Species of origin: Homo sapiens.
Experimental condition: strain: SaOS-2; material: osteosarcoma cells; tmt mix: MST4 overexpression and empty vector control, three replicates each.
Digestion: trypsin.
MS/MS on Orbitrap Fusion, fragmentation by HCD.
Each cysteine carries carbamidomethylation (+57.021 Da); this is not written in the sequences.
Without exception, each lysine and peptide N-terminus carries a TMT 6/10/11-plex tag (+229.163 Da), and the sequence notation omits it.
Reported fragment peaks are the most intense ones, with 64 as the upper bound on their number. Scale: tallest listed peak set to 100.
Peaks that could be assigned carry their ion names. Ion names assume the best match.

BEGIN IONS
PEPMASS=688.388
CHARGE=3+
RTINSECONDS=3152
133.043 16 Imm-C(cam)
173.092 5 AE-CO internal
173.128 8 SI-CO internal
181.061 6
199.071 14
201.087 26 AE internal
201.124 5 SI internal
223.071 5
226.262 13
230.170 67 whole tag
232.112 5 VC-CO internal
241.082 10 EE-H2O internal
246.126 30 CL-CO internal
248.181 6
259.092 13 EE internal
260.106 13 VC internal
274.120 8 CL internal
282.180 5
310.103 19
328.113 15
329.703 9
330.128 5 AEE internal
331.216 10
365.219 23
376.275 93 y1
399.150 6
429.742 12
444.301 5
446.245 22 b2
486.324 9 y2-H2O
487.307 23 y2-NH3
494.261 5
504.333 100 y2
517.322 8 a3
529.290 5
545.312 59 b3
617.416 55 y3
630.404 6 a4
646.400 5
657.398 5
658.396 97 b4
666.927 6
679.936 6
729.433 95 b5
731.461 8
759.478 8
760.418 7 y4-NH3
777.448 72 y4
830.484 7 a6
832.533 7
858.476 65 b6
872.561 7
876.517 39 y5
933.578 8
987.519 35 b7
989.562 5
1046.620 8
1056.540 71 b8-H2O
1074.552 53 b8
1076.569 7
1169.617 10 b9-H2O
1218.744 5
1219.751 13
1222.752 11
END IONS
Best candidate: SEVLAEESIVCLQK
Reliability: near certain
PTMs: only the fixed ones
Formula: C84[13C]8H157N19[15N]2O29S
Theoretical neutral mass: 2062.1386 Da
Matched intensity: 81%
Bonds covered: 12 of 13
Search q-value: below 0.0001
Protein match: Protein regulator of cytokinesis 1 (PRC1, O43663)
Position in protein: 4-17
Species: Homo sapiens
Precursor neutral mass: 2062.142 Da